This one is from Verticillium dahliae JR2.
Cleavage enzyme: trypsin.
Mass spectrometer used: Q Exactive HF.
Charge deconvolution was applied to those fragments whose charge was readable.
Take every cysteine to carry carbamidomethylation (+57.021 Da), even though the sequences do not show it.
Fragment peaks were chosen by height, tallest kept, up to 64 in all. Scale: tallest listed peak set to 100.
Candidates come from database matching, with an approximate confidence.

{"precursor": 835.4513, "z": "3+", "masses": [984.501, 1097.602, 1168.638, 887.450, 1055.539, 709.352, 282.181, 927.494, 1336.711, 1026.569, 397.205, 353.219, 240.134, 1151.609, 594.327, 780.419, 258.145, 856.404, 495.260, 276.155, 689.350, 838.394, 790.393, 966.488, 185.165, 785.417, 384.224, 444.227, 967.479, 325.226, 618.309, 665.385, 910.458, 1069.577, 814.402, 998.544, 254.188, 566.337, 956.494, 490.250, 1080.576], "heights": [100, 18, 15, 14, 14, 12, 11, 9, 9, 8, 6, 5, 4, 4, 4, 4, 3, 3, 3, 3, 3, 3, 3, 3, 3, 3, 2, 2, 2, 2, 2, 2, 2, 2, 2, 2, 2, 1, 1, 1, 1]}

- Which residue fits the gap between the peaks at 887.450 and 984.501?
  Delta = 97.051; match: proline (P) (residue mass 97.053).

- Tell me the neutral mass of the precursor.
  Result 2503.332 Da; calc: (m/z − 1.00728) × 3.

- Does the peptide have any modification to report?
  The answer is no.

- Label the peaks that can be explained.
  y2 +EK = 276.16, y4 +VD = 490.25, y5 +Q = 618.31, y6 +A = 689.35, y7 +T = 790.39, y8 +P = 887.45, y8^2 = 444.23, y9 +P = 984.50, y10 +A = 1055.54, b4 = 384.22, b8 = 780.42, b9 +F = 927.49, b10 +V = 1026.57, b11 +A = 1097.60, b12 +A = 1168.64, y2-18 = 258.15, y9-18 = 966.49, y9-17 = 967.48, b9-17 = 910.46, b11-17 = 1080.58, b12-17 = 1151.61, a2 = 185.17, AAP internal = 240.13, PAL internal = 282.18, APAL internal = 353.22, PALD internal = 397.21, PPTAQ internal = 495.26, PPTAQV internal = 594.33

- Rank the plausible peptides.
  1) LVGNPALDFVAAPALAPPTAQVDEK [99%]